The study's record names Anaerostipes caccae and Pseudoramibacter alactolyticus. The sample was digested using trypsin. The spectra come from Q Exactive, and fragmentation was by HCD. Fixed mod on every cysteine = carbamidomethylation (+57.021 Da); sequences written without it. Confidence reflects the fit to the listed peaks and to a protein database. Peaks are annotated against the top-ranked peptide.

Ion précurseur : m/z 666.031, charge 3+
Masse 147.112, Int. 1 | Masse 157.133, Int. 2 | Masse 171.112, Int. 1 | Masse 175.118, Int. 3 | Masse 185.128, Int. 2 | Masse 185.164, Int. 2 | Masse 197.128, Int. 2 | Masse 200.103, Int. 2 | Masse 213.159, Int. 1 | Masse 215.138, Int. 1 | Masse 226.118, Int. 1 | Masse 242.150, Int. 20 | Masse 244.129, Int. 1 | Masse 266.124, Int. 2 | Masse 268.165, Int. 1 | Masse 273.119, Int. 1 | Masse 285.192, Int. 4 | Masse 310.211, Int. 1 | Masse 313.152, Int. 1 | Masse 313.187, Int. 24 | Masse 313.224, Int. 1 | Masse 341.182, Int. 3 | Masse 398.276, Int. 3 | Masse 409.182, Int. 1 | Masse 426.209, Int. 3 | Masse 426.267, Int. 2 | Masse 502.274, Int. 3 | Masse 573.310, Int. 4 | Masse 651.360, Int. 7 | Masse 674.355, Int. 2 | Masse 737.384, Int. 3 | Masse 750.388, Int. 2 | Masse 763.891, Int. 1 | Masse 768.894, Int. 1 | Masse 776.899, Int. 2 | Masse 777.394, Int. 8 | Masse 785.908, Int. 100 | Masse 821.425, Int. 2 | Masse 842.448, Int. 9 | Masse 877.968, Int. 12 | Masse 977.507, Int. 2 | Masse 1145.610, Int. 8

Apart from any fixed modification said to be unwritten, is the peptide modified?
The answer is no.

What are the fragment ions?
157.133 AI-CO internal, 175.118 y1, 185.128 AI internal, 200.103 AQ internal, 226.118 PAG internal, 242.150 b3, 268.165 IPG internal, 285.192 a4, 313.187 b4, 398.276 a5, 426.209 PGDR internal, 426.267 b5, 502.274 y5, 573.310 y6, 651.360 y13^2, 674.355 y7, 737.384 y15^2, 776.899 y16-H2O^2, 777.394 y16-NH3^2, 785.908 y16^2, 821.425 y8, 842.448 y17^2, 877.968 y18^2, 977.507 y10, 1145.610 y12

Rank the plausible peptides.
{"GAIAIPGDRPAGVFTAGAAQR": "99%"}